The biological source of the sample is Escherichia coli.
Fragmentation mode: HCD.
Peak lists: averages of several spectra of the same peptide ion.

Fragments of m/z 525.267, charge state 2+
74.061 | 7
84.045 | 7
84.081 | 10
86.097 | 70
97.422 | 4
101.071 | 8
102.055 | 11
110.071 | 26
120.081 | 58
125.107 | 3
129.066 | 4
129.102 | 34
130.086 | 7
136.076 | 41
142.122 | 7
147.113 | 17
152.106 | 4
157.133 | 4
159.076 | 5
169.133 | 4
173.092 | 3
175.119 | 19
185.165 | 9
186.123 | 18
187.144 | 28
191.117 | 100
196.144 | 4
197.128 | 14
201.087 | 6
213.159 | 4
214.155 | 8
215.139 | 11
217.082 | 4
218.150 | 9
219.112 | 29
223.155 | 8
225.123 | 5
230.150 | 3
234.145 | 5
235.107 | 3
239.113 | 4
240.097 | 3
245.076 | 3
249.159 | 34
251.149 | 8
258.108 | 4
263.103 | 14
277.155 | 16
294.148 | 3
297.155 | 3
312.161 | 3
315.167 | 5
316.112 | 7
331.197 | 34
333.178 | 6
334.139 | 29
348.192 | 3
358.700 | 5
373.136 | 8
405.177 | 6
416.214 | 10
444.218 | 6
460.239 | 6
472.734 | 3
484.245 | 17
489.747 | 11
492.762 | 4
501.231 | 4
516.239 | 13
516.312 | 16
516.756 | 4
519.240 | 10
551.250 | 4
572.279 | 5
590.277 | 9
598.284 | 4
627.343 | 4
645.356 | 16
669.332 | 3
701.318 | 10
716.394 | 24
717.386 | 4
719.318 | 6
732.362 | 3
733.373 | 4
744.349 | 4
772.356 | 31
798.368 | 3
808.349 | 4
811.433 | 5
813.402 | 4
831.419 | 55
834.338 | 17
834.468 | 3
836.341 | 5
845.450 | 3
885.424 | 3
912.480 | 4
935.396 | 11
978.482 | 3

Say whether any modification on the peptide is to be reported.
Modifications to report: none.

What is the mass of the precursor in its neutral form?
The neutral mass is 1048.519 Da, from (m/z − 1.00728) × 2.

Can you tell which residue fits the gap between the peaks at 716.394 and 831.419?
The spacing comes out at 115.025. That corresponds to aspartate (D), residue mass 115.027.

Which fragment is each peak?
191.117 is a2, 120.081 is F immonium, 831.419 is y8, 129.102 is y1-18, 331.197 is y3, 219.112 is b2, 334.139 is b3, 716.394 is y7, 147.113 is y1, 516.312 is y5, 645.356 is y6, 489.747 is y9^2+, 102.055 is E immonium, 84.081 is K-17 immonium, 701.318 is b7-18, 416.214 is y8^2+, 373.136 is DAEG internal, 130.086 is y1-17, 316.112 is DAE internal, 84.045 is E-18 immonium, 405.177 is b4, 234.145 is y2, 315.167 is EGK internal, 358.700 is y7^2+, 627.343 is y6-18, 516.756 is p-17^2+, 813.402 is y8-18, 717.386 is y7 isotope, 258.108 is AEG internal, 978.482 is y9, 240.097 is AEG-18 internal, 297.155 is EGK-18 internal

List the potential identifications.
AFDAEGKPSK [confident, 99%]

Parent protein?
Glycine--tRNA ligase beta subunit (glyS, P00961), residues 80 to 89.

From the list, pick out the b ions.
b2, b3 and b4.